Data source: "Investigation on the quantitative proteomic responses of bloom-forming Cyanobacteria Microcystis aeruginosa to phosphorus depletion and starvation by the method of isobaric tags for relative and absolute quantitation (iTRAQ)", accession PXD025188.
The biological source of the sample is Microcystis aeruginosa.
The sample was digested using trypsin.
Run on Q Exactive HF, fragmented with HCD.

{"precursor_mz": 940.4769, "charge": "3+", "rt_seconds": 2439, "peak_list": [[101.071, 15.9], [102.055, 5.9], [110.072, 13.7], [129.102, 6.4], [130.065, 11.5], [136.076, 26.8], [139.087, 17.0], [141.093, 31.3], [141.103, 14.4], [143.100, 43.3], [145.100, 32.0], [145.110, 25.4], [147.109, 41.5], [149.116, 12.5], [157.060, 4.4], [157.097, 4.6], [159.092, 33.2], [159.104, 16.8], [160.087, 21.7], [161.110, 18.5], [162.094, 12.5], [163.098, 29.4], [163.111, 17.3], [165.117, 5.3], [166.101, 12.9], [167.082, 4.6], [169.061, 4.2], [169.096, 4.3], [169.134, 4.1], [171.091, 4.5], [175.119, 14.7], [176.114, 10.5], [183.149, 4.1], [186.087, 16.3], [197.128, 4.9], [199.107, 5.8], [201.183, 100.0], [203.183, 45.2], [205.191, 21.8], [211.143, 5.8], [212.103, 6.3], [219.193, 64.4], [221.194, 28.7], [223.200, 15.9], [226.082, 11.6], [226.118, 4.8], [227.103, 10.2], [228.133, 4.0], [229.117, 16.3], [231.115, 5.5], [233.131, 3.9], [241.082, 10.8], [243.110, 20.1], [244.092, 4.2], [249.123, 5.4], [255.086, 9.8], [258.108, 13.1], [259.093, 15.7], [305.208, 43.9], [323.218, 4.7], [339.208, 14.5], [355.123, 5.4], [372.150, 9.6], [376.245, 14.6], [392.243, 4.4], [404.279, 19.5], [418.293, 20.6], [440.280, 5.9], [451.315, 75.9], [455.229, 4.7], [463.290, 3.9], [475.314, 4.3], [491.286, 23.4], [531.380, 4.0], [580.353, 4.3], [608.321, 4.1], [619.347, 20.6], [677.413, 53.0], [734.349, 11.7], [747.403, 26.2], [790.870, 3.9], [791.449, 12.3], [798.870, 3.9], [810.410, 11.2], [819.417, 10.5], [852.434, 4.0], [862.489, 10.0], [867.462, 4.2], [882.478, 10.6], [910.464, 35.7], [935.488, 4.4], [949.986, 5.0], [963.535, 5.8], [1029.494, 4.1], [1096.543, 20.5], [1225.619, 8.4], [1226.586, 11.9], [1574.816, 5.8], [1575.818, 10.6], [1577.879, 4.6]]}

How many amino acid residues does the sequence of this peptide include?
Number of residues: 17.

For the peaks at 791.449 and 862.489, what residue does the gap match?
A difference of 71.040 is observed; it matches alanine (A), residue mass 71.037.

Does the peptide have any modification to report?
Yes, specifically an iTRAQ 8-plex tag on the N-terminus and an iTRAQ 8-plex tag on K17.

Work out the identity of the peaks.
{"Imm-Q": 101.071, "Imm-E": 102.055, "Imm-Y": 136.076, "Imm-W": 159.092, "intact tag": 305.208, "y(3) 2+": 339.208, "internal ENQ": 372.150, "y(1)": 451.315, "a(1)": 463.290, "b(1)": 491.286, "y(2)": 580.353, "b(2)": 619.347, "y(3)": 677.413, "b(3)": 747.403, "y(4)": 791.449, "y(5)": 862.489, "b(4)": 910.464, "y(6)": 963.535, "b(5)": 1096.543}

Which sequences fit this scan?
* [+304.2054]-WQQYWENQEIFTANPEK[+304.2054], high